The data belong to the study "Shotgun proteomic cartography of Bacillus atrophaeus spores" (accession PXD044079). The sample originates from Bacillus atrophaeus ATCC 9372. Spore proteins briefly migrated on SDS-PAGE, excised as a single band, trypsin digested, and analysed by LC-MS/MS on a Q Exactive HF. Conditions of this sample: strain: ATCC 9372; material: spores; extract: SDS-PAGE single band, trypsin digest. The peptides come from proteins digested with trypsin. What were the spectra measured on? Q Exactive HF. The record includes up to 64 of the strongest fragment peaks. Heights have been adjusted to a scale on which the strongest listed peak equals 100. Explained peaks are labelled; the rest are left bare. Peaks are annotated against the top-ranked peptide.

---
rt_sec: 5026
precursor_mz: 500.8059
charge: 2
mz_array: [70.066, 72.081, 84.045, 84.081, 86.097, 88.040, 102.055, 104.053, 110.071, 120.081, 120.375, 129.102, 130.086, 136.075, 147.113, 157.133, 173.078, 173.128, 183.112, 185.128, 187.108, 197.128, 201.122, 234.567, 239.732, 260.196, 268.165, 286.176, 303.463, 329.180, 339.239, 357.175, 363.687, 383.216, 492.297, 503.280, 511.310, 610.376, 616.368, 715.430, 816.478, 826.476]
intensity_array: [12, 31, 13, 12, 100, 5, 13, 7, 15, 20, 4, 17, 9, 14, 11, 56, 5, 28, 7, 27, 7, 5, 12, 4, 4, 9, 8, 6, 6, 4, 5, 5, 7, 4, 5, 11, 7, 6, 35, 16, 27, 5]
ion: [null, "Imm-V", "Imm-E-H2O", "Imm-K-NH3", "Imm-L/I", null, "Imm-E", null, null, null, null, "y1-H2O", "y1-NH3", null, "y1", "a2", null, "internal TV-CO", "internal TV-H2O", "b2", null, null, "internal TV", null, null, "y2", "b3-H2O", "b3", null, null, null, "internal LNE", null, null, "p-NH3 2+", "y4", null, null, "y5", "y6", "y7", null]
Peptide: ALTVLNELK
How sure: very high, 99%
Molecular formula: C45H81N11O14
Monoisotopic mass: 999.5964 Da
Precursor error: +0.8 ppm
Explained intensity: 76%
Bond coverage: 6 of 8
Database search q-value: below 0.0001
Protein match: adenine deaminase (BATR1942_00810, A0ABM5LTD1)
Position in protein: 127-135
Protein's organism: Bacillus atrophaeus
Observed mass: 999.597 Da
Residues the ladder does not order: A1-L2, N6-E7